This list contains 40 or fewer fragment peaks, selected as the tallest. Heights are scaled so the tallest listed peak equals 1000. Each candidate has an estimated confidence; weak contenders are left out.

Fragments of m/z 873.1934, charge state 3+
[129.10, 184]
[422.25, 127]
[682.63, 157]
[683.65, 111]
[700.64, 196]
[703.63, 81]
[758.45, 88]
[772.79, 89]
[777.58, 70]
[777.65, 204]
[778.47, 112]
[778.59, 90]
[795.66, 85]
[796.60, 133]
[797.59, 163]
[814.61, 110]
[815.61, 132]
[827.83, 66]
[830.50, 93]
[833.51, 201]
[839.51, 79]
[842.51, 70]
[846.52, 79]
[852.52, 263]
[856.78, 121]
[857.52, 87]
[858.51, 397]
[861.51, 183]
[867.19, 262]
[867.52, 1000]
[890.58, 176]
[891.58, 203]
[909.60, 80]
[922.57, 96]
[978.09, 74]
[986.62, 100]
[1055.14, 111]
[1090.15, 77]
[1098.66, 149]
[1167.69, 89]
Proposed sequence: KGVHSHKKKKIRTSPTFRRPKT, probability 60%
Neutral mass: 2616.558 Da
Peak annotations: 422.25: b_4; 830.50: y_21^3+; 858.51: y_14^2+; 867.19: p-18^3+; 867.52: p-17^3+; 922.57: y_15^2+; 978.09: y_16-17^2+; 986.62: y_16^2+; 1055.14: y_17^2+; 1090.15: y_18-17^2+; 1098.66: y_18^2+

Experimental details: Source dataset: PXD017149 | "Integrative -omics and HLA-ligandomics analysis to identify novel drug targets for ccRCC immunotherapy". The sample was taken from Homo sapiens. Recorded for this sample: material: tumor tissue; clinical group: clear cell renal cell carcinoma; extract: HLA class II peptides (Tü39 and L243 immunoprecipitation). The workflow contained no protease digestion step. The instrument in this experiment was LTQ Orbitrap; ions were fragmented by HCD.